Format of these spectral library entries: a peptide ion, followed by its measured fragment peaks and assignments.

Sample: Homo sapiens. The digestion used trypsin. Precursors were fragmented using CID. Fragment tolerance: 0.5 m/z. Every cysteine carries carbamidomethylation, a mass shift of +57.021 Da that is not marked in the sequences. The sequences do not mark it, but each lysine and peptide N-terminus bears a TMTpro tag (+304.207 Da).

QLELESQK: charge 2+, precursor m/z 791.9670
305.23 11
433.23 25 b1
434.24 24
451.32 50 y1
546.37 20 b2
547.34 18
564.35 23
565.52 31
579.35 15 y2
587.30 15
605.36 12
622.82 23
623.41 17
666.44 38 y3
675.42 58 b3
676.41 17 b3 isotope
692.51 11
701.85 13
759.31 29
759.92 33
760.43 15
760.88 19
764.44 16
765.52 51
769.90 11
770.42 95
771.03 68
773.83 10
774.46 44
775.36 15
776.00 19
776.71 12
777.40 12
777.73 18
781.19 13
782.91 49 parent-H2O²⁺
783.42 78
784.00 34
820.44 13
870.53 14
908.55 47 y5
917.57 32 b5
1004.56 13 b6
1019.57 24 y6-H2O
1036.59 10
1037.57 19 y6
1129.63 19
1130.57 20
1132.66 32 b7
1149.65 15
1150.65 34 y7
1244.68 14
1353.72 15
1409.76 10
1421.80 35
1422.78 48
1423.81 29
1424.78 21
1425.74 24
1426.77 70
1427.39 12
1427.84 100
1428.81 62
1429.76 17
Assignment confidence: 95%